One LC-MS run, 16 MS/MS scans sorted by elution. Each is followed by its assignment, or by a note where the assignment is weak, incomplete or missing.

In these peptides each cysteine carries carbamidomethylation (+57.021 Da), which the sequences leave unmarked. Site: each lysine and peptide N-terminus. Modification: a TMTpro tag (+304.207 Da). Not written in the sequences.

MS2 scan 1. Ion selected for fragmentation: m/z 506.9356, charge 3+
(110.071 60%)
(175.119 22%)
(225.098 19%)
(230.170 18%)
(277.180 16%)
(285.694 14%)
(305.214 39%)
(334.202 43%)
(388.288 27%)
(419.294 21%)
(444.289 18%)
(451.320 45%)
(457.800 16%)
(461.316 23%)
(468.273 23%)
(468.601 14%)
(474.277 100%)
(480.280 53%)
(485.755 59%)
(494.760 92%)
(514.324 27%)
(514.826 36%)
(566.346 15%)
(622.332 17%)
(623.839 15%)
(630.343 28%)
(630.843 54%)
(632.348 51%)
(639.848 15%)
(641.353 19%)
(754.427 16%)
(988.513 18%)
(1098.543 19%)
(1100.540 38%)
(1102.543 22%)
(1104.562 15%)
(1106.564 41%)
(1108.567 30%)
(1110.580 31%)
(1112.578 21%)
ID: RHS(+79.97)TSDK
Conf.: near certain
Runners-up: none
Identified fragments:
451.320 → y1
566.346 → y2
754.427 → y4
461.316 → b1
334.202 → b3-H3PO4++
485.755 → b6-H3PO4++
474.277 → p-H3PO4+++
110.071 → immonium H
305.214 → tag ion

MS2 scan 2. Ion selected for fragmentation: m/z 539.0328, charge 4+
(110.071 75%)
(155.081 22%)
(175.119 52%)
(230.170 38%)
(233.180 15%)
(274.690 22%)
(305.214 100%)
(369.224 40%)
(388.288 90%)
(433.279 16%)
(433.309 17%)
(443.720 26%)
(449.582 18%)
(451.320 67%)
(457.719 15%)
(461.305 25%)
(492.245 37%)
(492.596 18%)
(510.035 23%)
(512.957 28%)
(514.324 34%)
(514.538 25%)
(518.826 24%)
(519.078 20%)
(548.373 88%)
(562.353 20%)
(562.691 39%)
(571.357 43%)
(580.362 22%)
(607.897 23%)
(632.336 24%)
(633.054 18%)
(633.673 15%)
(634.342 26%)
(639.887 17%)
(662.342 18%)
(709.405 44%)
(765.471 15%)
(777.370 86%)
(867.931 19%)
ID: S(+79.97)GSGSDHKEEK
Conf.: toss-up
Runners-up: SGS(+79.97)GSDHKEEK (long shot); SGSGS(+79.97)DHKEEK (long shot)
The doubt is over which residue is modified.
Identified fragments (first sequence):
451.320 → y1
580.362 → y2
709.405 → y3
571.357 → y4++
639.887 → y5++
433.309 → y1-H2O
562.353 → y2-H2O
662.342 → b5-H3PO4
777.370 → b6-H3PO4
457.719 → b7-H3PO4++
514.538 → p-H3PO4++++
110.071 → immonium H
305.214 → tag ion

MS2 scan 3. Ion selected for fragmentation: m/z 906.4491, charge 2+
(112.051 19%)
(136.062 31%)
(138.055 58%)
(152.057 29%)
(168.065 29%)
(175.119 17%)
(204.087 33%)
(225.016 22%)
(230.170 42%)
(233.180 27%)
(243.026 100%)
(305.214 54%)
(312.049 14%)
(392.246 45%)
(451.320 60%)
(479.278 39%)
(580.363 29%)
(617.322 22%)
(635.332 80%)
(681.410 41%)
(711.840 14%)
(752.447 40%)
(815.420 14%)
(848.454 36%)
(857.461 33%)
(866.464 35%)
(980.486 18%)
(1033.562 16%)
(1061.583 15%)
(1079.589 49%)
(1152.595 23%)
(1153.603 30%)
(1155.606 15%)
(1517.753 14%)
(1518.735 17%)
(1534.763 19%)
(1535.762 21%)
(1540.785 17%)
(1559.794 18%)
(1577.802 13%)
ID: SSSS(+79.97)PTEATEK
Conf.: very likely
Runners-up: SSS(+79.97)SPTEATEK (long shot)
The doubt is over which residue is modified.
Identified fragments (first sequence):
451.320 → y1
580.363 → y2
681.410 → y3
752.447 → y4
1079.589 → y7
392.246 → b1
479.278 → b2
1061.583 → y7-H2O
635.332 → b4-H3PO4
857.461 → p-H3PO4++
305.214 → tag ion

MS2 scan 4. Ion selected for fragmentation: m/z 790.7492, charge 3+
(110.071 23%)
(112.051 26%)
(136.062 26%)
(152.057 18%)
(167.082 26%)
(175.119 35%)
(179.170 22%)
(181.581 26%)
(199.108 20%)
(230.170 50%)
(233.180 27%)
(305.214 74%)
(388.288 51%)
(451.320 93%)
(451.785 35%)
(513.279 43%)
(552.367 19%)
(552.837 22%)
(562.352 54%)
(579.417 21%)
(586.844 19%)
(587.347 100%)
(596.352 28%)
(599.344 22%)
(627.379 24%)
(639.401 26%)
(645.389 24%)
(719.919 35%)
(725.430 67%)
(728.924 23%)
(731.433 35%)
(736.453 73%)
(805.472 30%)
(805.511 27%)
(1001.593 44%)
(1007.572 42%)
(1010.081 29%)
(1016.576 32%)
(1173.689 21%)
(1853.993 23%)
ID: TEKHS(+79.97)PVS(+79.97)PSTK
Conf.: near certain
Runners-up: none
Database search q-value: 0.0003
Identified fragments:
451.320 → y1
552.367 → y2
639.401 → y3
736.453 → y4
552.837 → b4++
805.472 → y5-H3PO4
1001.593 → y7-H3PO4
1173.689 → b5-H3PO4
587.347 → b5-H3PO4++
110.071 → immonium H
305.214 → tag ion

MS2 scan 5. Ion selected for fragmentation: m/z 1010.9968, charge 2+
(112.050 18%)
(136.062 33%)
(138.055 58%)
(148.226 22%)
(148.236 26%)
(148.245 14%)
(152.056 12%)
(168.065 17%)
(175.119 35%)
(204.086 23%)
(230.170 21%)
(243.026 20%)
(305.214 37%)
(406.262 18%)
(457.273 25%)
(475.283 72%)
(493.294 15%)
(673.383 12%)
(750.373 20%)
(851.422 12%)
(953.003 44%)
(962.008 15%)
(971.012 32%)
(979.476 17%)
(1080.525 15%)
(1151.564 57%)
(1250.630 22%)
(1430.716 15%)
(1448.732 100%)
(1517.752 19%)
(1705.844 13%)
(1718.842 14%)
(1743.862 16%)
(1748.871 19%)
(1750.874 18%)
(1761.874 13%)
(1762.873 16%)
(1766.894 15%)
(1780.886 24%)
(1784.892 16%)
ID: TS(+79.97)PTVATQTGASATSTR
Conf.: likely
Runners-up: TSPT(+79.97)VATQTGASATSTR (long shot)
The doubt is over which residue is modified.
Identified fragments (first sequence):
175.119 → y1
750.373 → y8
851.422 → y9
979.476 → y10
1080.525 → y11
1151.564 → y12
1250.630 → y13
1448.732 → y15
406.262 → b1
1430.716 → y15-H2O
1517.752 → y16-H3PO4
475.283 → b2-H3PO4
673.383 → b4-H3PO4
962.008 → p-H3PO4++
305.214 → tag ion

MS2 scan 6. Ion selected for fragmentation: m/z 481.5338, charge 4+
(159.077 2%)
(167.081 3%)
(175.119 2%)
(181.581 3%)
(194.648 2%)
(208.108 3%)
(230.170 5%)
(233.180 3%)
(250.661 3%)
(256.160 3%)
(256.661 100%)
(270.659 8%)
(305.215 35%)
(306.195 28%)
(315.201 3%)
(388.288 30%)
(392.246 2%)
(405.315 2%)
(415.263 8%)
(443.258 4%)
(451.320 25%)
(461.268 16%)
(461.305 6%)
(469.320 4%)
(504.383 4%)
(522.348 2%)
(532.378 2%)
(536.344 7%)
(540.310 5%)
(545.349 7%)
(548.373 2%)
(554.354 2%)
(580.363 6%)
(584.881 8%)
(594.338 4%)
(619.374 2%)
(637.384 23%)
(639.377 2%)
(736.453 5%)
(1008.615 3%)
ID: SS(+79.97)PVKVGEK
Conf.: near certain
Runners-up: none
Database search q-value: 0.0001
Identified fragments:
451.320 → y1
580.363 → y2
637.384 → y3
736.453 → y4
584.881 → y5++
392.246 → b1
594.338 → b5++
619.374 → y3-H2O
461.268 → b2-H3PO4
545.349 → b5-H3PO4++
305.215 → tag ion

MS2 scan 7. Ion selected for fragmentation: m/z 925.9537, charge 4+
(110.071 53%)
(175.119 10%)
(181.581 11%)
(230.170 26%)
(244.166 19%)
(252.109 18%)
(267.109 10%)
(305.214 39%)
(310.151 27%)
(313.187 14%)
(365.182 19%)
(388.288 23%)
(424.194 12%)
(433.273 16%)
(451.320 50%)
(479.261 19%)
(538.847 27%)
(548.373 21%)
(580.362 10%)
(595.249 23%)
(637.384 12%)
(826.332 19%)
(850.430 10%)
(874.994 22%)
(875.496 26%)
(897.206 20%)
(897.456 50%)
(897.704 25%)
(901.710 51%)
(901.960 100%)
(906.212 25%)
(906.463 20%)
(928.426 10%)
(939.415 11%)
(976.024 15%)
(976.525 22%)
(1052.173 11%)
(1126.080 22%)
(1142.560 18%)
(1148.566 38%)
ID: QGS(+79.97)AESYTSRPSDSDVSLEEDREALRK
Conf.: long shot
Runners-up: QGSAESY(+79.97)TSRPSDSDVSLEEDREALRK (long shot); QGSAES(+79.97)YTSRPSDSDVSLEEDREALRK (long shot)
The doubt is over which residue is modified.
Identified fragments (first sequence):
451.320 → y1
538.847 → y6++
874.994 → y12++
976.024 → y14++
433.273 → b1
305.214 → tag ion
875.496 → y12++ iso1
976.525 → y14++ iso1

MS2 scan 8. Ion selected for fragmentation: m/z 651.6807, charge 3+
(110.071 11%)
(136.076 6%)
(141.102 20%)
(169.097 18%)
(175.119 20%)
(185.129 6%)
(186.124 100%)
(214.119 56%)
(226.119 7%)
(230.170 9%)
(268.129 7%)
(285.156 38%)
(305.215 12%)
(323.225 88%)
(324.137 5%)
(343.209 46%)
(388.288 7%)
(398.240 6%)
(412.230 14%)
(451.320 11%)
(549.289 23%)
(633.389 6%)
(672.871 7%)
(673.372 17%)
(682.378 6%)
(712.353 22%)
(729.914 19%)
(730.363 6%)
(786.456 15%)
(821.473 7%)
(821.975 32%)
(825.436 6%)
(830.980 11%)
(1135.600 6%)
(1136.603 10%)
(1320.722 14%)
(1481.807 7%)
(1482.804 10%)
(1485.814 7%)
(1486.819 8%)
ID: NVALLSQLYHS(+79.97)PAR
Conf.: very likely
Runners-up: none
Identified fragments:
175.119 → y1
343.209 → y3
324.137 → y5++
412.230 → y4-H3PO4
549.289 → y5-H3PO4
712.353 → y6-H3PO4
825.436 → y7-H3PO4
110.071 → immonium H
136.076 → immonium Y
305.215 → tag ion

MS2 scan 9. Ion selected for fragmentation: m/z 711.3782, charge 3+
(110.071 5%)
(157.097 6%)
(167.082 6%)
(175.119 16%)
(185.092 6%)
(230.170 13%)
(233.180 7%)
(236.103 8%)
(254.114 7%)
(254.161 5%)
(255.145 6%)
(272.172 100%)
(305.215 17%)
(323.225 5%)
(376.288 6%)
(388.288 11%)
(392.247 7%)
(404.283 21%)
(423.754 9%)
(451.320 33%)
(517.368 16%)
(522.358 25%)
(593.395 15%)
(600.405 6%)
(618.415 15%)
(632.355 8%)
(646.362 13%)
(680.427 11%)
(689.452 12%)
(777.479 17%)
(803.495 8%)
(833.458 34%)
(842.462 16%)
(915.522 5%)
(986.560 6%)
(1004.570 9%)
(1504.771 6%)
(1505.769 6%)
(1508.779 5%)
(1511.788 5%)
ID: VLTANSNPSS(+79.97)PSAAK
Conf.: very likely
Runners-up: VLTANSNPS(+79.97)SPSAAK (long shot)
The doubt is over which residue is modified.
Identified fragments (first sequence):
451.320 → y1
522.358 → y2
593.395 → y3
680.427 → y4
777.479 → y5
404.283 → b1
517.368 → b2
618.415 → b3
689.452 → b4
803.495 → b5
1004.570 → b7
423.754 → y6-H3PO4++
600.405 → b3-H2O
986.560 → b7-H2O
376.288 → a1
305.215 → tag ion

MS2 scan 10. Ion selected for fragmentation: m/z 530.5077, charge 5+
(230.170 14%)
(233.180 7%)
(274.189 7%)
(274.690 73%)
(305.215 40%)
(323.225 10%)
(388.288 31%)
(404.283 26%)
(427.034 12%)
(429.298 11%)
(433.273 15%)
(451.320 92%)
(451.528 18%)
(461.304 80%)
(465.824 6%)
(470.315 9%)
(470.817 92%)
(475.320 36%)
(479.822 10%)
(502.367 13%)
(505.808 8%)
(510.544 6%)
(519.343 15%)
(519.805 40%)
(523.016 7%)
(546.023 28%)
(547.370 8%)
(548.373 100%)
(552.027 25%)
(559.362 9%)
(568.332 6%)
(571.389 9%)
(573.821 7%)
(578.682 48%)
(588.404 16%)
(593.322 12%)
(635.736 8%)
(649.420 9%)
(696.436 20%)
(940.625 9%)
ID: VAIIRT(+79.97)PPKS(+79.97)PATPK
Conf.: very likely
Runners-up: VAIIRT(+79.97)PPKSPAT(+79.97)PK (long shot)
The doubt is over which residue is modified.
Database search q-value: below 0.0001
Identified fragments (first sequence):
451.320 → y1
548.373 → y2
274.690 → y2++
649.420 → y3
404.283 → b1
475.320 → b2
588.404 → b3
429.298 → b5++
519.805 → b6++
568.332 → b7++
940.625 → b6-H3PO4
470.817 → b6-H3PO4++
519.343 → b7-H3PO4++
305.215 → tag ion

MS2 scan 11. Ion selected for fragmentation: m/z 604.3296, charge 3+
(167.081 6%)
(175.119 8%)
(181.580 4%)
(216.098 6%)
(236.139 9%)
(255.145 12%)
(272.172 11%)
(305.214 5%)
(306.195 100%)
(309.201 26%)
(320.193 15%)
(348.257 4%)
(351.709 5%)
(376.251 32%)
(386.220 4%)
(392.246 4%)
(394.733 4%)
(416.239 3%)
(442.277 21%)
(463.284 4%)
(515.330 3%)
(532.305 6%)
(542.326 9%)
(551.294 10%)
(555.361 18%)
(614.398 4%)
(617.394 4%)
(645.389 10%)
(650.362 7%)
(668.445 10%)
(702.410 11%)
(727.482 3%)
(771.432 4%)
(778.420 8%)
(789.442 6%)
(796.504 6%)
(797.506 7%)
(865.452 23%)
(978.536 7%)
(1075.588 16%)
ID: SAS(+79.97)LGSQQLLGLPR
Conf.: near certain
Runners-up: none
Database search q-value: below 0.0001
Identified fragments:
175.119 → y1
272.172 → y2
442.277 → y4
555.361 → y5
668.445 → y6
796.504 → y7
392.246 → b1
463.284 → b2
255.145 → y2-NH3
532.305 → b3-H3PO4
645.389 → b4-H3PO4
702.410 → b5-H3PO4
789.442 → b6-H3PO4
305.214 → tag ion

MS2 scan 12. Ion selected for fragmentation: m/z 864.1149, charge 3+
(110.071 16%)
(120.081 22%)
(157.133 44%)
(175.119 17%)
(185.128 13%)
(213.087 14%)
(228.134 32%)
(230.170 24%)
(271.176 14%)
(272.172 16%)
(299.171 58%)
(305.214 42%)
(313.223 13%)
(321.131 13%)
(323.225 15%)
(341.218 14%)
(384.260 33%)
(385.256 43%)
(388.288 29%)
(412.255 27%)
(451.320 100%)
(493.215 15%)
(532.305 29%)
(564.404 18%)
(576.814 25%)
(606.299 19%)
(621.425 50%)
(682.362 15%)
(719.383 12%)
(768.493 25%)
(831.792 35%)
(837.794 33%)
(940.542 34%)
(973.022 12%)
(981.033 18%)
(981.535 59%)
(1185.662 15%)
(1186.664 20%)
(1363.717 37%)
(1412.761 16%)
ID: ASS(+79.97)PPRQAPEPSLLFQDLPR
Conf.: likely
Runners-up: AS(+79.97)SPPRQAPEPSLLFQDLPR (long shot)
The doubt is over which residue is modified.
Identified fragments (first sequence):
175.119 → y1
272.172 → y2
385.256 → y3
1185.662 → y10
981.033 → y17++
532.305 → b3-H3PO4
120.081 → immonium F
305.214 → tag ion
1186.664 → y10 iso1

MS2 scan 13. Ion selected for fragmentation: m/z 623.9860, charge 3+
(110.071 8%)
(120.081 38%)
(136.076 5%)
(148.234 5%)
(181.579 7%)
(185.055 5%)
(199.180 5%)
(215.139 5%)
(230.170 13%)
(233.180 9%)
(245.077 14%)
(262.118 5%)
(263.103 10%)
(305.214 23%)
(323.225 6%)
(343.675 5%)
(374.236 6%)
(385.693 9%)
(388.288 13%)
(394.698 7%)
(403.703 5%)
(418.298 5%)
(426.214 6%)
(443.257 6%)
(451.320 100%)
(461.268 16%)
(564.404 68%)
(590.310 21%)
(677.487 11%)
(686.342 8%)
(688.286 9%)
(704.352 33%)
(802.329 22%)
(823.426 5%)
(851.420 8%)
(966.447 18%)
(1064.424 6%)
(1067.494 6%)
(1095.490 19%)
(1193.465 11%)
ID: S(+79.97)SENFDELLK
Conf.: likely
Runners-up: SS(+79.97)ENFDELLK (long shot)
The doubt is over which residue is modified.
Identified fragments (first sequence):
451.320 → y1
564.404 → y2
677.487 → y3
688.286 → b3
802.329 → b4
1064.424 → b6
1193.465 → b7
461.268 → b2-H3PO4
590.310 → b3-H3PO4
704.352 → b4-H3PO4
851.420 → b5-H3PO4
966.447 → b6-H3PO4
1095.490 → b7-H3PO4
245.077 → int. DE
262.118 → int. NF
263.103 → int. FD
120.081 → immonium F
305.214 → tag ion

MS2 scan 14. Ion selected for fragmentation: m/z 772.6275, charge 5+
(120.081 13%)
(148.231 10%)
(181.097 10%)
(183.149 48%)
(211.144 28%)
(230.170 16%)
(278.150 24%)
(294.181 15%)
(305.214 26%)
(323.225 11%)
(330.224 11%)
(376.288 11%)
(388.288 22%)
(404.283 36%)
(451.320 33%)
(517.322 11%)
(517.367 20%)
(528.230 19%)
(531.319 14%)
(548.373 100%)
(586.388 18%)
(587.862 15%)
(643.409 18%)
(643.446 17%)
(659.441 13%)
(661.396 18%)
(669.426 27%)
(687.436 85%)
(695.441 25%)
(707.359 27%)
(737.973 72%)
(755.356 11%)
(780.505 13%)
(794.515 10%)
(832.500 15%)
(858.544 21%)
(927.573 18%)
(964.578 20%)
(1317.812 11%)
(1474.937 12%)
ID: VIS(+79.97)TPPT(+79.97)PIFPISDDVGAIPIKHFPK
Conf.: long shot
Runners-up: VIST(+79.97)PPT(+79.97)PIFPISDDVGAIPIKHFPK (long shot); VIS(+79.97)TPPTPIFPIS(+79.97)DDVGAIPIKHFPK (long shot); VIST(+79.97)PPTPIFPIS(+79.97)DDVGAIPIKHFPK (long shot)
The doubt is over which residue is modified.
Identified fragments (first sequence):
451.320 → y1
548.373 → y2
695.441 → y3
832.500 → y4
1474.937 → y7
737.973 → y7++
794.515 → y8++
858.544 → y10++
404.283 → b1
517.367 → b2
586.388 → b3-H3PO4
687.436 → b4-H3PO4
376.288 → a1
183.149 → int. PI-CO
211.144 → int. PI
528.230 → int. PISDD
643.446 → int. PIK
780.505 → int. PIKH
927.573 → int. PIKHF
120.081 → immonium F
305.214 → tag ion

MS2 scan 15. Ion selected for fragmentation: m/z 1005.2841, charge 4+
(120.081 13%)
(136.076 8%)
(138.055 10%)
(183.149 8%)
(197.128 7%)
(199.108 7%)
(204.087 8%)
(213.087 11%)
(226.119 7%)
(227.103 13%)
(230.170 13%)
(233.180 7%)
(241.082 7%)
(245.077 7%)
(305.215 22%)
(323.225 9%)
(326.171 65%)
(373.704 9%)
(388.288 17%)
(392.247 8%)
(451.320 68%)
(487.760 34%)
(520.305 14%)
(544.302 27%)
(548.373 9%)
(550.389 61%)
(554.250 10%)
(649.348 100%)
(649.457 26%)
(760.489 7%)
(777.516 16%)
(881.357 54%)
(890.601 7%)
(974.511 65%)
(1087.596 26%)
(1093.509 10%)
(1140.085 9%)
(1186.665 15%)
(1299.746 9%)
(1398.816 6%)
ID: SQEPLDLVLVPDDCRPGT(+79.97)PPSDLIEIQVVK
Conf.: very likely
Runners-up: SQEPLDLVLVPDDCRPGTPPS(+79.97)DLIEIQVVK (long shot)
The doubt is over which residue is modified.
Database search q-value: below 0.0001
Identified fragments (first sequence):
451.320 → y1
550.389 → y2
649.457 → y3
777.516 → y4
890.601 → y5
392.247 → b1
520.305 → b2
649.348 → b3
974.511 → b6
1087.596 → b7
1186.665 → b8
1299.746 → b9
1398.816 → b10
760.489 → y4-NH3
1140.085 → b18-H3PO4++
197.128 → int. VP
199.108 → int. EP-CO
213.087 → int. PD
227.103 → int. EP
326.171 → int. PLD
305.215 → tag ion

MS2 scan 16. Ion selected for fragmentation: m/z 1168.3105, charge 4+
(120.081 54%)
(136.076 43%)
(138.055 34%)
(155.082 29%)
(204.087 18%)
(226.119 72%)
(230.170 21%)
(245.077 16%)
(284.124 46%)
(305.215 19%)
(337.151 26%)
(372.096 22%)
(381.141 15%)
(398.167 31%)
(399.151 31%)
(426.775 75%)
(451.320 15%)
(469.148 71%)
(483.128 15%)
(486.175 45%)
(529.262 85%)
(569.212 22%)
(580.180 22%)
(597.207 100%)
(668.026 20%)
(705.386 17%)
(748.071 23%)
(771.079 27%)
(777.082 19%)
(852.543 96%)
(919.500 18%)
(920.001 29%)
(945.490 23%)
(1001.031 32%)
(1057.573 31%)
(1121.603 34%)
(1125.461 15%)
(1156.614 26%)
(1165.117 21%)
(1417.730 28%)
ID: KDPEERPTFEYLQSFLEDYFTATEPQY(+79.97)QPGENL
Conf.: very likely
Runners-up: none
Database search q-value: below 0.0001
Identified fragments:
529.262 → y5
1125.461 → y9
852.543 → b2
426.775 → b2++
919.500 → b10++
1001.031 → b11++
1057.573 → b12++
705.386 → b12+++
1121.603 → b13++
748.071 → b13+++
1165.117 → b14++
777.082 → b14+++
1156.614 → b14-NH3++
155.082 → int. PG
226.119 → int. PQ
245.077 → int. ED
284.124 → int. PGE
372.096 → int. QY(+79.97)
398.167 → int. PGEN
469.148 → int. PQY(+79.97)
597.207 → int. PQY(+79.97)Q
120.081 → immonium F
136.076 → immonium Y
305.215 → tag ion
920.001 → b10++ iso1

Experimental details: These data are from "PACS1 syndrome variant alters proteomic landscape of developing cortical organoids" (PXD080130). Sample origin: Homo sapiens. Sample conditions: material: cortical organoids. The digestion used trypsin. These are HCD spectra acquired on Orbitrap Fusion Lumos.